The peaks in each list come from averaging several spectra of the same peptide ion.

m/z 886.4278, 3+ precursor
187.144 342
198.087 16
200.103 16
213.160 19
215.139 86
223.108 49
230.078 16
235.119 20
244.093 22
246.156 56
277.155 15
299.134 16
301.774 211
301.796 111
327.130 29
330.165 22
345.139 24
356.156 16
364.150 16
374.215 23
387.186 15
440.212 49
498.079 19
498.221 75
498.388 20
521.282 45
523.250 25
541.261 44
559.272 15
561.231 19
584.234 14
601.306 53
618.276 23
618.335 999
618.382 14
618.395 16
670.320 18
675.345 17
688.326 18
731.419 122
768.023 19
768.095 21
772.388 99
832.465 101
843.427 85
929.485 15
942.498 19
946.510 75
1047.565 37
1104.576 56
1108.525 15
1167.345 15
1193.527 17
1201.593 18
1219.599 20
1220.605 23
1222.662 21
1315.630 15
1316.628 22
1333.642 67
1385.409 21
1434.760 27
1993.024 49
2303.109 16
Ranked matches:
* TLDGATFSSETTLNN[+0.9840]GTNTIPFQAR | good, 95%
Modified residues: deamidation on N15 | Chemical formula: C113H177N31O43 | Monoisotopic mass: 2656.2617 Da | Backbone bonds with an ion: 15 of 24 | Source protein: Type-1 fimbrial protein, A chain (fimA, P04128) | Location: 135-159 | Order not fixed by the main ion series: T1-L2, A5-T6, F7-L13, A24-R25
Labelled peaks:
* 187.144 = a2
* 200.103 = int(QA)
* 215.139 = b2
* 230.078 = int(NN[+0.9840])
* 244.093 = int(DGA)
* 246.156 = y2
* 330.165 = b3
* 345.139 = int(DGAT)
* 374.215 = y3
* 387.186 = b4
* 440.212 = b5-H2O
* 521.282 = y4
* 541.261 = b6-H2O
* 559.272 = b6
* 601.306 = y5-NH3
* 618.335 = y5
* 688.326 = b7-H2O
* 731.419 = y6
* 832.465 = y7
* 929.485 = y8-NH3
* 946.510 = y8
* 1047.565 = y9
* 1104.576 = y10
* 1193.527 = b12-H2O
* 1201.593 = y11-H2O
* 1219.599 = y11
* 1220.605 = y11 13C
* 1315.630 = y12-H2O
* 1316.628 = y12-NH3
* 1333.642 = y12

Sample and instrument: Species of origin: Escherichia coli. Fragmented using HCD.